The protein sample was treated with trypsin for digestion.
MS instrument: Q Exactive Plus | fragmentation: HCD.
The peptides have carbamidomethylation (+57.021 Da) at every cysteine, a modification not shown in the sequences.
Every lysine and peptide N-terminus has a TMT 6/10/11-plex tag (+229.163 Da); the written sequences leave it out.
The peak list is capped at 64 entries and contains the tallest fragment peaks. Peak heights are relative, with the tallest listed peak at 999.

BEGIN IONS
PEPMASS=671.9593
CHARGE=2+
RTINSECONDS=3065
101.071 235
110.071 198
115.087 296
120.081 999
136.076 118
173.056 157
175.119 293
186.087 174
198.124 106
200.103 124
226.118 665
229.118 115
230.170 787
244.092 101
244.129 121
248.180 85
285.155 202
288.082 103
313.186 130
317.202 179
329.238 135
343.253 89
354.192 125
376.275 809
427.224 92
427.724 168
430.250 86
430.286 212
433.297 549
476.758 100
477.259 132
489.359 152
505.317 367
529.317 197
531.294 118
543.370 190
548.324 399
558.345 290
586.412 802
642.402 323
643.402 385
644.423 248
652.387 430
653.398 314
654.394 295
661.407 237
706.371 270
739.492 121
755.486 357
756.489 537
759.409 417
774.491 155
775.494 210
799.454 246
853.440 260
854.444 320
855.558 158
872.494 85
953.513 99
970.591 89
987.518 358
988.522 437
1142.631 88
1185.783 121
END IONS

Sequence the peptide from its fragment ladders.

The precursor has m/z 671.9593 and charge 2+, which gives a neutral mass of 1341.904 Da.

With water plus a proton (19.018) as the starting point, the y ladder from the C-terminus reads:
y1 376.275: +357.257 = K(+229.16)
y2 489.359: +113.084 = L/I
y3 586.412: +97.053 = P
From the final y ion to the whole peptide (MH+): 756.50 = unidentified residues

b series read N-terminus first; origin at a proton (1.007):
b1 317.202: +316.195 = S with the terminal +229.16
b2 430.286: +113.084 = L/I
b3 543.370: +113.084 = L/I
b4 644.423: +101.053 = T

Across the two ladders, b 644.423 to the complement of y 586.412: 113.08 = L/I

SILTIPLK, calculated mass 1341.900 Da, is the peptide that was matched. Telling L from I takes more than these masses.

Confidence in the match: 0.99
Fragment assignments:
| m/z | ion |
|---|---|
| 376.275 | y1 |
| 489.359 | y2 |
| 586.412 | y3 |
| 317.202 | b1 |
| 430.286 | b2 |
| 543.370 | b3 |
| 644.423 | b4 |
| 739.492 | b5-H2O |
| 230.170 | whole tag |
Likely co-fragmented peptide: AETLDIDPQFFEK [z=3] - b2 430.250, y2 505.317, b3 531.294, y3 652.387, b5 759.409, y4 799.454, b6 872.494, b7 987.518